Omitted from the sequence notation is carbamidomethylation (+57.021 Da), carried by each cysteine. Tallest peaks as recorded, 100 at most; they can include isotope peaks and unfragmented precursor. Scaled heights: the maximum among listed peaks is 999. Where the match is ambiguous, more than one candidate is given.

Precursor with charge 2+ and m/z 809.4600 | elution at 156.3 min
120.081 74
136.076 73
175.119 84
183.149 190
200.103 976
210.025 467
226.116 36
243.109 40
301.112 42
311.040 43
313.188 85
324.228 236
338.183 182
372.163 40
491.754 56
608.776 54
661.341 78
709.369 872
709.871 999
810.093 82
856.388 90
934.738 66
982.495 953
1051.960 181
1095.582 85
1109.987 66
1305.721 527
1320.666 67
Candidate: AQIPIIPVVFSDYR, 90%
Modified residues: none
Calculated mass: 1616.8926 Da
Mass error: +7.9 ppm
Matched intensity: 49%
Backbone bonds with an ion: 6 of 13
Protein's organism: Caenorhabditis elegans
Observed mass: 1616.905 Da
Residues the ladder does not order: A1-Q2, P4-I5, P7-D12
Labelled peaks: 120.08 = Imm-F, 136.08 = Imm-Y, 175.12 = y1, 200.10 = b2, 313.19 = b3, 324.23 = int(IPI), 338.18 = y2, 491.75 = y8^2+, 982.50 = y8, 1095.58 = y9, 1305.72 = y11

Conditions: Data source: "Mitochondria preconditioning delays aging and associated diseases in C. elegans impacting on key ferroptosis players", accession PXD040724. Species of origin: Caenorhabditis elegans. Sample conditions: material: whole worms; extract: tryptic digest of worm lysate. The protein sample was treated with trypsin for digestion. For these measurements the instrument was Q Exactive.